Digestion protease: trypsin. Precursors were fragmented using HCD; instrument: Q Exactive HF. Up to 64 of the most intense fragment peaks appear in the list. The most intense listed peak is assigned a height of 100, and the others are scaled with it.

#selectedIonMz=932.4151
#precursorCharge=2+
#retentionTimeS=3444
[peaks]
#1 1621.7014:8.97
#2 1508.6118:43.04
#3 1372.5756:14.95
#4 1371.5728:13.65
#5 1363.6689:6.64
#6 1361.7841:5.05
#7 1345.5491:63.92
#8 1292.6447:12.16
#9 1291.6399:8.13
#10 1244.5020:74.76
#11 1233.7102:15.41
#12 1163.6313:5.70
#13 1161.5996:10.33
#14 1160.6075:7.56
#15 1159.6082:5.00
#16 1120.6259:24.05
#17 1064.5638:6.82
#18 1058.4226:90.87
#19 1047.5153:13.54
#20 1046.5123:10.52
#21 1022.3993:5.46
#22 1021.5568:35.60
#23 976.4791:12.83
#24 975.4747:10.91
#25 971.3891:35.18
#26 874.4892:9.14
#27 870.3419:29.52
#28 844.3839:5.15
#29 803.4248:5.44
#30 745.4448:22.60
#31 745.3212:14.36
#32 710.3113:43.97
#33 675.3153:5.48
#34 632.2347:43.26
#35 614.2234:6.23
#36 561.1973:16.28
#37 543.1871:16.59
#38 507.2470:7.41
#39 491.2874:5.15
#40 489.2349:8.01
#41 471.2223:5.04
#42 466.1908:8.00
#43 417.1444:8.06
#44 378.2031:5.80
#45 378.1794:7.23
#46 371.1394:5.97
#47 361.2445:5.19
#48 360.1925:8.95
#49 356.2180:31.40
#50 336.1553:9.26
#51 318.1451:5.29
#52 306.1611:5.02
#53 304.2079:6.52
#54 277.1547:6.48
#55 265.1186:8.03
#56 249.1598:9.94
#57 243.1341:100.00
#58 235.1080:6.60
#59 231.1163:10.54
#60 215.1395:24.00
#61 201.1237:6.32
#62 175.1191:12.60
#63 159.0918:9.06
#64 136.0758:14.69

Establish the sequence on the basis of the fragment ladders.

A precursor at m/z 932.4151 with charge 2+ means a neutral mass of 1862.816 Da.

Beginning at water plus a proton (19.018), read the y ions from the C-terminus:
y1 175.1191: +156.1013 = R
y2 306.1611: +131.0420 = M
y3 466.1908: +160.0297 = C(+57.02)
y5 710.3113: +244.1205 = a gap, perhaps F + P, or L/I + M
y6 870.3419: +160.0306 = C(+57.02)
y7 971.3891: +101.0472 = T
y8 1058.4226: +87.0335 = S
y9 1244.5020: +186.0794 = W
y10 1345.5491: +101.0471 = T
y11 1508.6118: +163.0627 = Y
y12 1621.7014: +113.0896 = L/I
Whole peptide (MH+) minus the last y ion: 242.12 = a gap, perhaps E + L/I, or K + N

b fragments, read from the N-terminus, starting with one proton (1.007):
b2 243.1341: +242.1268 = a gap, perhaps E + L/I, or K + N
b3 356.2180: +113.0839 = L/I

Combined: <242.1268>LYTWSTC[+57.0215]<244.1205>C[+57.0215]MR. These steps give only the mass of each gap. Leu and Ile weigh the same, so both are written L.

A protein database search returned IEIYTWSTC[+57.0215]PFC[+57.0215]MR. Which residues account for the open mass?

The gap of 242.1268 is IE, calculated 242.127.
The gap of 244.1205 is PF, calculated 244.121.
Whole peptide: calculated 1862.815 Da, measured 1862.816.

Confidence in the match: high
Marked peaks:
b2: 243.1341
y8: 1058.4226
y9: 1244.5020
y10: 1345.5491
y5: 710.3113
y11: 1508.6118
y7: 971.3891
b3: 356.2180
y6: 870.3419
a2: 215.1395
imm(Y): 136.0758
b8-H2O: 976.4791
y1: 175.1191
IY-CO internal: 249.1598
imm(W): 159.0918
y12: 1621.7014
IYT-H2O internal: 360.1925
YT internal: 265.1186
y3: 466.1908
EIYT internal: 507.2470
IY internal: 277.1547
IYT internal: 378.2031
y2: 306.1611